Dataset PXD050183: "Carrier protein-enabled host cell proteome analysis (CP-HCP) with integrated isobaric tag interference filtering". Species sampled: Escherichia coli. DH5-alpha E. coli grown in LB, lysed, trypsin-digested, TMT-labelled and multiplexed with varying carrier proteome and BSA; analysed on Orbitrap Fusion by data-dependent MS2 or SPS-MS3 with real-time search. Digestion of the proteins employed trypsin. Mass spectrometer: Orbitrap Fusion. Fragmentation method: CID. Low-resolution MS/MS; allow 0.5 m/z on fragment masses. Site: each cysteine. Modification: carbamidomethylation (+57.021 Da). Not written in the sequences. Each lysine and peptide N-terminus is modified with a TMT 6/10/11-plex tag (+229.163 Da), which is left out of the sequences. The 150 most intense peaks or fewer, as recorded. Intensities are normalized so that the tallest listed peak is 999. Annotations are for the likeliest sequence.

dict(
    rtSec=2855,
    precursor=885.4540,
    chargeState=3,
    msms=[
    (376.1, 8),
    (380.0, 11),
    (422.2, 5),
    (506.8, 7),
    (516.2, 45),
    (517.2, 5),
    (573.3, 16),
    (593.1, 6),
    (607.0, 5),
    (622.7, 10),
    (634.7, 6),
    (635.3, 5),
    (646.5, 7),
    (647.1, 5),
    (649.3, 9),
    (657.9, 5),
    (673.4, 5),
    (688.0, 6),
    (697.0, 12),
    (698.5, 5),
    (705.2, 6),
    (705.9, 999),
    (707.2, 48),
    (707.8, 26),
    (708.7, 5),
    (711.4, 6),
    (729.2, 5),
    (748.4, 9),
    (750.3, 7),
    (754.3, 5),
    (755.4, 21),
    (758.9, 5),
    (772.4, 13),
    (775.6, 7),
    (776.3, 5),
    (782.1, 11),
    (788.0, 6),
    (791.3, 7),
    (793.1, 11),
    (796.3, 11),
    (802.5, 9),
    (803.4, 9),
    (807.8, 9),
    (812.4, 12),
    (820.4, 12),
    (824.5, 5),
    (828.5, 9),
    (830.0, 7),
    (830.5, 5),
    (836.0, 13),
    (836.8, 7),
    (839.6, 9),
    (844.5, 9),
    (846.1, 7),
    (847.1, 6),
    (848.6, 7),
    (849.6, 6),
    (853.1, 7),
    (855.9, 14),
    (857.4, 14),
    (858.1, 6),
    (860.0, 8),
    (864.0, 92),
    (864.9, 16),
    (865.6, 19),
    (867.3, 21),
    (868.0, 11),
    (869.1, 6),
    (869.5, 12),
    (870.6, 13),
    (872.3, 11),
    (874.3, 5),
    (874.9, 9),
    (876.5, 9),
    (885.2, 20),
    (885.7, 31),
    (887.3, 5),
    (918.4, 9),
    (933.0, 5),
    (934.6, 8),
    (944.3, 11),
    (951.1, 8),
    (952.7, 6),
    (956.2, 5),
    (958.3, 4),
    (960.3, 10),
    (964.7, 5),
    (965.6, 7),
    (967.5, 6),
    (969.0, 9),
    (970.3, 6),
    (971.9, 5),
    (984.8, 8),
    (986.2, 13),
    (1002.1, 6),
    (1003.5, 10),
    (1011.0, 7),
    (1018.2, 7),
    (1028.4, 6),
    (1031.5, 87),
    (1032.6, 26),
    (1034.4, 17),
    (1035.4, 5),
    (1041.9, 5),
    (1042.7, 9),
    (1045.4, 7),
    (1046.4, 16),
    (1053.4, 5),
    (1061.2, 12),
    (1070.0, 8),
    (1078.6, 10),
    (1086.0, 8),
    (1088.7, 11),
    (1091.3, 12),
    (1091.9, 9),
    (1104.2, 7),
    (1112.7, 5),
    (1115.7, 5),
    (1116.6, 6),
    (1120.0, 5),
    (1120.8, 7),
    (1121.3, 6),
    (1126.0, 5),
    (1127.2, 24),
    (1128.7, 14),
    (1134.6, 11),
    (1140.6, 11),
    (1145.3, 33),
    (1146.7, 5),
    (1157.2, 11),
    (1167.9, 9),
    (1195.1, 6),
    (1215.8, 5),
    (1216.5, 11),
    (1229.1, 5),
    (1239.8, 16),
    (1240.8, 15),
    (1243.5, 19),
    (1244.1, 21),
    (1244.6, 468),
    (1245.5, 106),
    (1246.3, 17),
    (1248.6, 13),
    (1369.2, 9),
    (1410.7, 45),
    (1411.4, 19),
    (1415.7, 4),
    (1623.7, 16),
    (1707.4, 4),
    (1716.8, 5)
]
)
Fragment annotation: y7+ 1031.5, y7++ 516.2, y11+ 1410.7, y11++ 705.9, y12++ 755.4, b8+ 1145.3, b9+ 1244.6, y7+ iso1 1032.6, b9+ iso1 1245.5
Ranked matches: {"LVDDDDNEVPPGQPGELCVK": "90%"}
Molecular formula: C108[13C]8H186N26[15N]2O40S | Precursor mass error: +3.4 ppm | Bond coverage: 3 of 19 | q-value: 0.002 | Source protein: Long-chain-fatty-acid--CoA ligase (fadD, P69451) | Location: 391-410 | Order taken from the database: L1-E8, P10-Q13, P14-K20